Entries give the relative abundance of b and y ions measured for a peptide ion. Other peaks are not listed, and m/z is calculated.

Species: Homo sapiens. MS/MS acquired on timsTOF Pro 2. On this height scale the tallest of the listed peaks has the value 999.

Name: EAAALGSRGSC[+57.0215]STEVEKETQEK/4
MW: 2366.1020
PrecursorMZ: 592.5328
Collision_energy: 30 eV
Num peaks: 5
495.759 823 y8^2
634.304 411 y5
762.399 999 y6
813.421 495 b9
1119.537 730 y21^2

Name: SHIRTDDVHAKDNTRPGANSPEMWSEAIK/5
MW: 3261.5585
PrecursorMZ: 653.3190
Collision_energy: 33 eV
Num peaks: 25
331.234 595 y3
367.198 874 y6^2
413.196 904 b7^2
432.718 999 y7^2
460.277 630 y4
462.730 529 b8^2
494.283 256 b4
531.260 678 b9^2
545.766 714 y9^2
547.309 630 y5
566.778 660 b10^2
630.826 59 b11^2
688.339 589 b12^2
710.358 696 b6
733.388 939 y6
825.385 606 b7
864.428 494 y7
873.935 714 b15^2
924.453 380 b8
993.471 458 y8
1001.968 826 y18^2
1043.512 488 b19^2
1061.512 238 b9
1090.524 238 y9
1200.076 785 b22^2

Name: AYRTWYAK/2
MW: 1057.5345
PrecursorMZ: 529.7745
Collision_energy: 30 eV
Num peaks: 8
391.209 318 b3
492.257 337 b4
567.293 329 y4
668.340 322 y5
678.336 969 b5
824.441 278 y6
841.399 488 b6
912.436 999 b7

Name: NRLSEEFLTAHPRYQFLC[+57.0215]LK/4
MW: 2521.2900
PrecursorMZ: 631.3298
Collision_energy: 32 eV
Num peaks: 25
271.151 500 b2
384.235 148 b3
420.228 170 y3
471.267 295 b4
495.256 310 b8^2
533.312 201 y4
545.780 257 b9^2
600.310 526 b5
612.832 605 y9^2
680.380 310 y5
681.361 261 y10^2
716.880 772 y11^2
729.353 999 b6
767.403 829 y12^2
808.439 329 y6
823.945 450 y13^2
857.937 276 b14^2
876.421 515 b7
897.480 363 y14^2
971.502 291 y7
989.505 363 b8
995.500 318 b16^2
1090.553 159 b9
1161.590 329 b10
1224.656 261 y9

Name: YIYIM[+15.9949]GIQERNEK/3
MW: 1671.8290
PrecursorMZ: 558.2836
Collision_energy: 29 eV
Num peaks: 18
195.603 30 y3^2
277.155 444 b2
440.218 329 b3
458.746 511 y7^2
546.299 349 y4
553.302 518 b4
560.774 471 y9^2
617.316 227 y10^2
675.342 271 y5
698.848 999 y11^2
699.348 660 b11^2
700.337 718 b5
755.390 366 y12^2
757.359 220 b6
803.401 423 y6
916.485 142 y7
973.506 278 y8
1120.542 81 y9

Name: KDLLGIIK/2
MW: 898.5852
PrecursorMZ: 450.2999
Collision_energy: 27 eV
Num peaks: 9
260.197 300 y2
430.302 454 y4
470.297 463 b4
527.319 404 b5
543.386 563 y5
640.403 50 b6
656.471 586 y6
753.487 400 b7
771.497 999 y7

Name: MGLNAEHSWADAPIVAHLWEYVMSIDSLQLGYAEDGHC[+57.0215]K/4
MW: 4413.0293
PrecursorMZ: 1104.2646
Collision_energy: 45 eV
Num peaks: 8
501.224 692 y4
816.331 279 y7
979.394 211 y8
1026.446 442 b9
1036.415 567 y9
1093.498 557 y19^2
1246.097 999 b22^2
1277.558 653 y11

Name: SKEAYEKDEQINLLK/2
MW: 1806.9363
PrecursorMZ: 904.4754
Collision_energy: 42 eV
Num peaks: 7
260.197 674 y2
487.324 488 y4
600.408 999 y5
728.466 432 y6
1080.484 376 b9
1208.543 544 b10
1435.670 331 b12

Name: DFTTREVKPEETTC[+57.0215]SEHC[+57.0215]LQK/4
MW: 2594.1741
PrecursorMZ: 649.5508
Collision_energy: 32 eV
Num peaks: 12
275.171 507 y2
548.286 530 y4
632.276 545 y10^2
685.345 681 y5
750.342 204 b6
809.845 795 y13^2
849.410 560 b7
873.893 779 y14^2
901.420 636 y7
977.505 484 b8
1024.455 999 b17^2
1162.498 356 y9

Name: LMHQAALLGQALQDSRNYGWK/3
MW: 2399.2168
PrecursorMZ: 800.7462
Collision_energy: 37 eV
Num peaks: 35
333.192 390 y2
382.191 407 b3
390.214 308 y3
455.730 255 y7^2
510.249 346 b4
513.244 325 y8^2
553.277 196 y4
567.808 360 b11^2
581.286 264 b5
624.350 313 b12^2
633.815 390 y10^2
652.324 375 b6
667.320 431 y5
669.333 275 y11^2
761.873 434 y13^2
765.408 223 b7
789.409 384 b15^2
818.416 387 y14^2
823.421 217 y6
874.958 129 y15^2
878.492 328 b8
910.453 272 y7
910.476 726 y16^2
935.513 217 b9
945.995 510 y17^2
1006.013 281 b18^2
1010.024 999 y18^2
1025.480 149 y8
1034.523 293 b19^2
1063.572 179 b10
1078.553 94 y19^2
1127.563 179 b20^2
1134.609 205 b11
1153.538 293 y9
1465.718 111 y12

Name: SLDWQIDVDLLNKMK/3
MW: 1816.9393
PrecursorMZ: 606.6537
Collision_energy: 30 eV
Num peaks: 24
201.123 164 b2
278.153 281 y2
316.150 533 b3
373.733 277 y6^2
406.248 159 y3
502.230 262 b4
520.291 212 y4
538.294 498 y9^2
594.836 356 y10^2
630.288 271 b5
633.375 316 y5
658.866 423 y11^2
743.372 239 b6
746.459 359 y6
751.905 999 y12^2
809.419 576 y13^2
858.399 197 b7
861.486 551 y7
865.961 207 y14^2
957.468 100 b8
960.555 247 y8
1075.582 132 y9
1188.666 252 y10
1316.724 174 y11

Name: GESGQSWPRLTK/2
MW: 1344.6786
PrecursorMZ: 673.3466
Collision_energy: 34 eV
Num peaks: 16
248.160 134 y2
274.103 227 b3
331.125 102 b4
361.245 270 y3
459.183 195 b5
517.346 243 y4
546.215 164 b6
614.398 999 y5
732.295 263 b7
800.478 164 y6
887.510 663 y7
985.449 102 b9
1015.568 495 y8
1072.590 123 y9
1159.622 213 y10
1199.580 216 b11